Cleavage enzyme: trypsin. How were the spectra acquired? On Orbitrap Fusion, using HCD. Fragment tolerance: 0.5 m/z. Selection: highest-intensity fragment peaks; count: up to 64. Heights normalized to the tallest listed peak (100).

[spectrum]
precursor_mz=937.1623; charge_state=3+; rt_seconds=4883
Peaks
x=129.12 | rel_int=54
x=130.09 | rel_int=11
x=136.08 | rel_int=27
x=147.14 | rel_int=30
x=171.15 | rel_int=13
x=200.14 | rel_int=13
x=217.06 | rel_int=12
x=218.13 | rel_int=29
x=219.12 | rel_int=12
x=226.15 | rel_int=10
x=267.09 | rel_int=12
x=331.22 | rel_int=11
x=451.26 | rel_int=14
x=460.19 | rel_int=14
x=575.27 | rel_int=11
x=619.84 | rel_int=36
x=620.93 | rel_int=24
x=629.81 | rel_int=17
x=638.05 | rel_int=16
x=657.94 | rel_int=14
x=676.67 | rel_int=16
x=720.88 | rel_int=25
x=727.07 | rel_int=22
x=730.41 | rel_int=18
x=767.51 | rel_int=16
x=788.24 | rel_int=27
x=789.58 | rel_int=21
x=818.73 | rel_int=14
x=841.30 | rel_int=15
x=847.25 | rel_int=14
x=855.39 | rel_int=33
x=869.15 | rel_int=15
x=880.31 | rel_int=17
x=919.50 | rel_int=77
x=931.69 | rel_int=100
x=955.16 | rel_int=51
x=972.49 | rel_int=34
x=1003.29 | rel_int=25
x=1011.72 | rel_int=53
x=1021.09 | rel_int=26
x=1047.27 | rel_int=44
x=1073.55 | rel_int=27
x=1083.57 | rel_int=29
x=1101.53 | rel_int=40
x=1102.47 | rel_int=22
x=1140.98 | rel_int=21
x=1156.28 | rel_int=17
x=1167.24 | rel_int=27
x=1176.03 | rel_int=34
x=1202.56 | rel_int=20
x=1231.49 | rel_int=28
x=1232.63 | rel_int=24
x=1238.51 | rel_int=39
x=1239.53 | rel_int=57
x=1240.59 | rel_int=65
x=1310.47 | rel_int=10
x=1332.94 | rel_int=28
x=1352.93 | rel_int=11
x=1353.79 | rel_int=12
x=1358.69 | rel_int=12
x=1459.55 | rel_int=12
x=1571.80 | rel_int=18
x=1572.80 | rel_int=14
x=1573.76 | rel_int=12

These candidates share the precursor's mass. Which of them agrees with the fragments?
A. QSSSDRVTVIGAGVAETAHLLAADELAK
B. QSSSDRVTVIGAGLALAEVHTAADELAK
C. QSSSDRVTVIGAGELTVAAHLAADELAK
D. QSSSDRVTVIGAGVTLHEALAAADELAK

Answer D: QSSSDRVTVIGAGVTLHEALAAADELAK. Counting the matched b and y ions gives 12 for A, 13 for B, 11 for C and 24 for D.

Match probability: 99%
Peak assignments:
147.14  y1
218.13  y2
331.22  y3
460.19  y4
575.27  y5
788.24  y8
451.26  y9++
972.49  y10
1101.53  y11
1238.51  y12
619.84  y12++
727.07  y14++
869.15  y18++
1073.55  b10
629.81  b13++
1571.80  b16
855.39  b17++
919.50  b18++
955.16  b19++
1011.72  b20++
1047.27  b21++
1176.03  b24++
129.12  y1-H2O
200.14  y2-H2O
1083.57  y11-H2O
767.51  y15-H2O++
720.88  b15-H2O++
1240.59  b25++ or b13-H2O
1102.47  y11 isotope
1572.80  b16 isotope